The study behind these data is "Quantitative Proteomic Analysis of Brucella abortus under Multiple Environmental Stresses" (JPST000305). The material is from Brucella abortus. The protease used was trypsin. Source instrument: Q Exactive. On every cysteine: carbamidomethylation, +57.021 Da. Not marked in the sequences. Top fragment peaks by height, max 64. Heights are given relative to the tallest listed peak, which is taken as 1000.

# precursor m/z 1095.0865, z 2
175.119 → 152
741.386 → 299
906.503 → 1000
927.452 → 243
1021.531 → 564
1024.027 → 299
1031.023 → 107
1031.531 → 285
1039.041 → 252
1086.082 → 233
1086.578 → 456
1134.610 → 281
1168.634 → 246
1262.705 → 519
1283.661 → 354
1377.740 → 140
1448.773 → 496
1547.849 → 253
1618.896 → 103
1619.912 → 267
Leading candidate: KNEAQAVADKLN[+0.9840]GESFIVVR (99%)
Modified residues: deamidation on N12
Formula: C95H157N27O32
Precursor error: +4.4 ppm
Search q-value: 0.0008
Organism: Brucella abortus
Order not fixed by the main ion series: N2-Q5, G13-V19
Peak identities:
- y1, 175.119
- y8, 906.503
- y9, 1021.531
- y10, 1134.610
- y11, 1262.705
- y12, 1377.740
- y13, 1448.773
- y14, 1547.849
- y15, 1618.896
- y19++, 1031.023
- b7, 741.386
- b9, 927.452
- b11, 1168.634
- b12, 1283.661
- prec-H2O++, 1086.082
- prec-NH3++, 1086.578